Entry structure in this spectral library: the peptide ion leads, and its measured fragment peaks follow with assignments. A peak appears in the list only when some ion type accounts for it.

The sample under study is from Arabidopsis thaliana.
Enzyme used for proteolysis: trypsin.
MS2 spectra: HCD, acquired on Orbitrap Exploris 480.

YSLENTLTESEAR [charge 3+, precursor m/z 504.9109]
136.0759  0.58 imm. Y
173.1289  0.11 int. SL-CO
175.1194  0.10 y1
197.1297  0.03 int. TL-H2O
198.0878  0.04 int. NT-H2O
201.1239  0.05 int. SL
203.1033  0.06 int. TE-CO
215.1397  0.05 int. TL
216.0983  0.04 int. NT
223.1081  0.13 a2
229.1305  0.04 y2-NH3
231.0982  0.05 int. TE
243.1346  0.06 int. LE
244.0942  0.03 int. EN
246.1566  0.20 y2
251.1034  0.09 b2
346.1779  0.04 b3-H2O
364.1881  0.03 b3
375.2001  0.08 y3
462.2314  0.40 y4
493.2332  0.06 b4
573.2641  0.05 y5-H2O
591.2750  0.34 y5
607.2693  0.04 b5
674.3118  0.07 y6-H2O
675.3029  0.03 y6-NH3
690.3107  0.09 b6-H2O
691.2993  0.09 b6-NH3
692.3222  1.00 y6
708.3215  0.07 b6
787.3996  0.06 y7-H2O
805.4085  0.04 y7
888.4460  0.04 y8-H2O
1002.4872  0.08 y9-H2O
Posterior probability: 0.99

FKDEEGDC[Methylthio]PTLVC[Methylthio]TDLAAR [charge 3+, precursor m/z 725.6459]
120.0811  0.22 imm. F
175.1198  0.10 y1
185.1654  0.06 int. LV-CO
197.1294  0.03 int. TL-H2O
213.1599  0.05 int. LV
215.1398  0.06 int. TL
217.0838  0.03 int. TD
276.1718  0.04 b2
317.1943  0.06 y3
430.2778  0.26 y4
545.3066  0.15 y5
632.2604  0.05 b5-NH3
646.3521  0.20 y6
795.3507  1.00 y7
821.3342  0.12 b7
894.4207  0.45 y8
970.3337  0.16 b8
1007.4977  0.12 y9
1108.5533  0.06 y10
1150.4202  0.19 b10-H2O
1168.4348  0.14 b10
1281.5225  0.07 b11
Posterior probability: 0.99

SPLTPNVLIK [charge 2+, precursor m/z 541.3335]
129.1026  0.10 y1-H2O
130.0868  0.09 y1-NH3
147.1133  0.23 y1
157.0977  0.66 a2
183.1498  0.38 int. PL-CO
185.0927  0.54 b2
187.1449  0.07 int. LT-CO
211.1447  0.30 int. PL
212.1037  0.12 int. PN
215.1399  0.07 int. LT
260.1973  0.09 y2
280.1669  0.20 b3-H2O
294.1829  0.04 int. PLT-H2O
298.1769  0.20 b3
311.1724  0.27 int. PNV
312.1934  0.11 int. PLT
342.2275  0.07 y6 2+
371.2289  0.04 a4
373.2816  0.10 y3
381.2149  0.13 b4-H2O
383.7461  0.05 y7-H2O 2+
399.2250  0.17 b4
412.2214  0.08 int. TPNV
424.2568  0.31 int. PNVL
440.2880  0.05 y8-H2O 2+
472.3517  0.06 y4
488.8148  0.13 y9-H2O 2+
497.8201  0.15 y9 2+
532.3307  0.04 parent-H2O 2+
537.3409  0.10 int. PNVLI
586.3936  0.05 y5
610.3226  0.04 b6
622.3604  0.03 int. PLTPNV
683.4470  1.00 y6
691.3811  0.03 b7-H2O
709.3929  0.04 b7
766.4841  0.05 y7-H2O
784.4951  0.67 y7
879.5710  0.07 y8-H2O
897.5795  0.41 y8
Posterior probability: 0.99